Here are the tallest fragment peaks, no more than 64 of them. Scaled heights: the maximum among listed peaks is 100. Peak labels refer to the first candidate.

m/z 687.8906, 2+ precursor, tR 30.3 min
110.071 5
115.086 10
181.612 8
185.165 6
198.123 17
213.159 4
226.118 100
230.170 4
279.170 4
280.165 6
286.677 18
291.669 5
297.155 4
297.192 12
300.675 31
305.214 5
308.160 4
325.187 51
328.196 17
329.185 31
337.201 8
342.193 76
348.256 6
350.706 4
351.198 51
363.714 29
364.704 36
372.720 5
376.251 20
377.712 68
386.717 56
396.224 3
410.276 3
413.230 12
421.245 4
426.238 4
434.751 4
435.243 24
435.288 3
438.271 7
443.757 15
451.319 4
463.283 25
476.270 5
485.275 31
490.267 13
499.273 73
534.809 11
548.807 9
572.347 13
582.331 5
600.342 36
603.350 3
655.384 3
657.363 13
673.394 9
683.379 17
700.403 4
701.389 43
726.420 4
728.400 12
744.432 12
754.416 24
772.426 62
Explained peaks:
279.170: y2 +LF
603.350: y5 +PQV
376.251: b1 +[+304.2071]-A
463.283: b2 +S
600.342: b3 +H
701.389: b4 +T
772.426: b5 +A
386.717: b5²⁺
435.243: b6²⁺ +P
499.273: b7²⁺ +Q
548.807: b8²⁺ +V
657.363: y6-NH3
582.331: b3-H2O
683.379: b4-H2O
754.416: b5-H2O
377.712: b5-H2O²⁺
426.238: b6-H2O²⁺
490.267: b7-H2O²⁺
348.256: a1
435.288: a2
572.347: a3
673.394: a4
744.432: a5
185.165: VL-CO internal
198.123: PQ-CO internal
213.159: VL internal
226.118: PQ internal
297.155: APQ internal
325.187: PQV internal
396.224: APQV internal
438.271: PQVL internal
110.071: imm. H
305.214: intact tag
Interpretation: [+304.2071]-ASHTAPQVLF
Reliability: confident
Next best: none close
Monoisotopic mass: 1373.7628 Da | Precursor error: +2.8 ppm | Source protein: Actin-related protein 2/3 complex subunit 2 (ARPC2, O15144) | Order not shown by the fragments: L9-F10

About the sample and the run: The sample was sourced from Homo sapiens. Conditions of this sample: material: Merkel cell carcinoma cells. enzyme=trypsin. Recorded with HCD fragmentation (instrument: Orbitrap Eclipse).